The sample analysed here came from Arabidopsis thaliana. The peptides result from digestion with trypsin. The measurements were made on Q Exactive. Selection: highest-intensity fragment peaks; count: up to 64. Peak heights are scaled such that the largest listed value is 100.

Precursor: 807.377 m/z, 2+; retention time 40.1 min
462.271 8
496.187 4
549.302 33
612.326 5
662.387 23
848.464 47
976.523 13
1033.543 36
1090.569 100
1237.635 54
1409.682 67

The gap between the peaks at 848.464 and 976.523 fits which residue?
Gap: 128.059 | Match: glutamine (Q) | Residue mass: 128.059

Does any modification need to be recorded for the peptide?
Yes, it bears oxidation on M2.

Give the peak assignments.
462.271 -> y4+, 549.302 -> y5+, 662.387 -> y6+, 848.464 -> y7+, 976.523 -> y8+, 1033.543 -> y9+, 1090.569 -> y10+, 1237.635 -> y11+, 1409.682 -> y13+

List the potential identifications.
GM(+15.99)GDFGGQWLSSVTR
Conf.: 0.99

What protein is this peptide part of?
NAD(P)H-quinone oxidoreductase subunit M, chloroplastic (ndhM, Q2V2S7), residues 81 to 95 (not unique: other genes encoding it, 1).

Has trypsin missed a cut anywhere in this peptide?
No.

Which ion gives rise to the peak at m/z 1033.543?
Peak m/z 1033.543 -> y9+: the last 9 residues (GQWLSSVTR), charge 1+.